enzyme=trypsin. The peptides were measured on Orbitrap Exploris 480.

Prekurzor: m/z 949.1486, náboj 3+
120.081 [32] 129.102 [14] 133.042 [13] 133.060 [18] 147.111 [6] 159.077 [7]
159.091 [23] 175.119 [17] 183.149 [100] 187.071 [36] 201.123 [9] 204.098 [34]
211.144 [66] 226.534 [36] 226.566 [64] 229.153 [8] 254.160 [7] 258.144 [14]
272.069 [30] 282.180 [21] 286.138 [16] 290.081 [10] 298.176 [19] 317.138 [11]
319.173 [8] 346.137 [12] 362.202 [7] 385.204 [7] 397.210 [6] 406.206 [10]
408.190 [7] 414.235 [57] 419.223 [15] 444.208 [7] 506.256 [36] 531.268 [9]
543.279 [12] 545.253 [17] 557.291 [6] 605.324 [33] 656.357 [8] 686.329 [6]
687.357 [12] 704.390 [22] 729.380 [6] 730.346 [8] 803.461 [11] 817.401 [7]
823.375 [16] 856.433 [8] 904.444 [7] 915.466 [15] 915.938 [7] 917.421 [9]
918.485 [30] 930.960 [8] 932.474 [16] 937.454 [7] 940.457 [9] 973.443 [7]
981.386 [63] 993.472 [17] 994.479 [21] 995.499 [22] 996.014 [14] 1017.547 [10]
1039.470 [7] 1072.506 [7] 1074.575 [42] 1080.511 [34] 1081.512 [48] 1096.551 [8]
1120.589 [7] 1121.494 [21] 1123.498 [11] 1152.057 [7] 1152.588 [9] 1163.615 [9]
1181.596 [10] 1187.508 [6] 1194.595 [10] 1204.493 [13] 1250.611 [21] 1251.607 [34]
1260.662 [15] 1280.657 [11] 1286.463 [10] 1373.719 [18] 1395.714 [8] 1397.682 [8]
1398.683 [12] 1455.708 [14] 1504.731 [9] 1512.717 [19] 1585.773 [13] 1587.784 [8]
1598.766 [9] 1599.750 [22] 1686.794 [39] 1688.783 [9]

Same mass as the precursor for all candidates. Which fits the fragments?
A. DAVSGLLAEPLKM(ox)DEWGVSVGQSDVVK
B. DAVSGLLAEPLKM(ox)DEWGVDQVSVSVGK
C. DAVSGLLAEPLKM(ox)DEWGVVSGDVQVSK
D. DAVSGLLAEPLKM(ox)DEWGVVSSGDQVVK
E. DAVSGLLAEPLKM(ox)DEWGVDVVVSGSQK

DAVSGLLAEPLKM(ox)DEWGVDVVVSGSQK, choice E. The counts of b and y ions that match are 14 for A, 15 for B, 14 for C, 14 for D and 20 for E.

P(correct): 0.98
Assigned peaks: 147.111 y1 +K, 362.202 y3 +SQ, 419.223 y4 +G, 506.256 y5 +S, 605.324 y6 +V, 704.390 y7 +V, 803.461 y8 +V, 918.485 y9 +D, 1017.547 y10 +V, 1074.575 y11 +G, 1260.662 y12 +W, 1504.731 y14 +DE, 995.499 y18^2, 1280.657 y24^2, 187.071 b2 +DA, 286.138 b3 +V, 543.279 b6 +SGL, 656.357 b7 +L, 856.433 b9 +AE, 1585.773 b15, 129.102 y1-18, 687.357 y7-17, 159.077 a2, 258.144 a3, 730.346 internal PLKM(ox)DE, 159.091 immonium W